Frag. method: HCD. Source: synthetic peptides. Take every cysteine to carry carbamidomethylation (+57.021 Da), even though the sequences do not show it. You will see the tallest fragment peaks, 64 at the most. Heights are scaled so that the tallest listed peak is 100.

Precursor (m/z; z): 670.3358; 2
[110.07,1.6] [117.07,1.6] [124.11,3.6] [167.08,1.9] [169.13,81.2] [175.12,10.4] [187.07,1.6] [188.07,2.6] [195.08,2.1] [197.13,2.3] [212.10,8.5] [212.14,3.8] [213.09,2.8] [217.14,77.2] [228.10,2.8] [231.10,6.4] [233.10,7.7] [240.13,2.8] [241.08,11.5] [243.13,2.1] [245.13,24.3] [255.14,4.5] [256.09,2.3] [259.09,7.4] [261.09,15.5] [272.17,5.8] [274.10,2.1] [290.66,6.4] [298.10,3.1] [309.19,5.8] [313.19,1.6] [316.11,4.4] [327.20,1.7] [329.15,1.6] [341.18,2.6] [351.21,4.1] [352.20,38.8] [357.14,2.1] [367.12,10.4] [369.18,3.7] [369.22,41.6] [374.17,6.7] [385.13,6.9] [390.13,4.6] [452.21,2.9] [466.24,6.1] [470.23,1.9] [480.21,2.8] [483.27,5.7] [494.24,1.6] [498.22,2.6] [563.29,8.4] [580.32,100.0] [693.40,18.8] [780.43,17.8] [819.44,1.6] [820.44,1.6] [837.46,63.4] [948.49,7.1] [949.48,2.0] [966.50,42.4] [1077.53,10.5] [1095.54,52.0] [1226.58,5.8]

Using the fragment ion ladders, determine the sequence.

Precursor m/z 670.3358, charge 2+, neutral mass 1338.657 Da.

The y series goes from the C-terminus, and its starting value is water plus a proton (19.018):
y1 175.12: +156.10 = R
y2 272.17: +97.05 = P
y3 369.22: +97.05 = P
y4 483.27: +114.05 = N
y5 580.32: +97.05 = P
y6 693.40: +113.08 = L/I
y7 780.43: +87.03 = S
y8 837.46: +57.03 = G
y9 966.50: +129.04 = E
y10 1095.54: +129.04 = E
y11 1226.58: +131.04 = M
Spacing between the final y ion and MH+: 113.08 = L/I

b series (read from the N-terminus; start 1.007, a proton):
b2 245.13: +244.12 = a mass that would fit F + P, or L/I + M
b3 374.17: +129.04 = E

Result: LMEEGSLPNPPR, 1338.660 Da (calculated). The steps do not tell L from I, so the letters chosen there are not shown by the ladders.

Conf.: 99%
Annotation: 175.12 [y1]; 187.07 [internal EG]; 212.10 [internal PN]; 217.14 [a2]; 231.10 [internal EE-CO]; 233.10 [internal ME-CO]; 241.08 [internal EE-H2O]; 245.13 [b2]; 255.14 [y2-NH3]; 256.09 [internal EGS-H2O]; 259.09 [internal EE]; 261.09 [internal ME]; 272.17 [y2]; 274.10 [internal EGS]; 298.10 [internal EEG-H2O]; 316.11 [internal EEG]; 351.21 [y3-H2O]; 352.20 [y3-NH3]; 369.22 [y3]; 374.17 [b3]; 390.13 [internal MEE]; 466.24 [y4-NH3]; 483.27 [y4]; 563.29 [y5-NH3]; 580.32 [y5]; 693.40 [y6]; 780.43 [y7]; 819.44 [y8-H2O]; 820.44 [y8-NH3]; 837.46 [y8]; 948.49 [y9-H2O]; 949.48 [y9-NH3]; 966.50 [y9]; 1077.53 [y10-H2O]; 1095.54 [y10]; 1226.58 [y11]